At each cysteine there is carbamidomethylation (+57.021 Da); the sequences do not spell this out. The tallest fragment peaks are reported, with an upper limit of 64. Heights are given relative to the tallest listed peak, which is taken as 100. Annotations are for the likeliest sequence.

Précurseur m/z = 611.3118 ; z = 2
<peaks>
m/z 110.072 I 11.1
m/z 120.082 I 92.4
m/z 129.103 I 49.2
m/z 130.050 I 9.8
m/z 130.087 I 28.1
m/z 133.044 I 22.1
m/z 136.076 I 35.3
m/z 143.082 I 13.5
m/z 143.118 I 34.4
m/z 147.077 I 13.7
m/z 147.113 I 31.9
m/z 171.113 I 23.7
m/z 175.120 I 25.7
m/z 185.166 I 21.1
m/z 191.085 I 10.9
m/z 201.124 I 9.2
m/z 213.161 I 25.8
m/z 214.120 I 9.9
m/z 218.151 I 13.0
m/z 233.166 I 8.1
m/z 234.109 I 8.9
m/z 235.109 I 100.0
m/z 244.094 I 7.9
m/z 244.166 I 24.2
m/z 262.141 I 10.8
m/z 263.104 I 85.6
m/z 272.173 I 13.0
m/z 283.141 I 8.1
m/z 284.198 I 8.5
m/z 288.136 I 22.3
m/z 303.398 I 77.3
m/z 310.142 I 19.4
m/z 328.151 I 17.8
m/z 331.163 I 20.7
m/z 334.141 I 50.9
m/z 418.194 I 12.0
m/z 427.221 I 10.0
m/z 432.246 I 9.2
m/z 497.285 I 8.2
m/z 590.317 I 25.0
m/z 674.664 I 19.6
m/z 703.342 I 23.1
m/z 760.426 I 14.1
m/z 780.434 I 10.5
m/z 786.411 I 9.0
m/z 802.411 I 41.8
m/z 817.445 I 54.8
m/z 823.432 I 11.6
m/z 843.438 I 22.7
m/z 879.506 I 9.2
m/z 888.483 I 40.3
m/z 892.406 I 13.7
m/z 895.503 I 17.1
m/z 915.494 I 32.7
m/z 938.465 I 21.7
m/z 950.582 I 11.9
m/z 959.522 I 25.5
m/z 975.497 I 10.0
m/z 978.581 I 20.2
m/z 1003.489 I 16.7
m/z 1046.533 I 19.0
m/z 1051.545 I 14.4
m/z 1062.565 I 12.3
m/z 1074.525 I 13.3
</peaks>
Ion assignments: 147.113 (y1), 262.141 (y2), 432.246 (y4), 590.317 (y6), 760.426 (y8), 817.445 (y9), 888.483 (y10), 959.522 (y11), 263.104 (b2), 334.141 (b3), 129.103 (y1-H2O), 130.087 (y1-NH3), 235.109 (a2), 120.082 (imm. F)
Hits:
#1 DFAAGGISAAVS[+27.9949]K: 90%
Modified residues: formylation on S12
Calculated monoisotopic mass: 1220.6037 Da
Intensity explained: 41%
Cleavages seen: 8 of 12
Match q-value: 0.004
Protein match: ADP,ATP carrier protein (sesB, Q26365)
Organism: Drosophila melanogaster
Observed mass: 1220.609 Da
Residues the ladder does not order: D1-F2, G6-I7, S8-A9, A10-V11

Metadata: Sample organism: Drosophila melanogaster. The protease used was trypsin. Note that fragmentation was by HCD.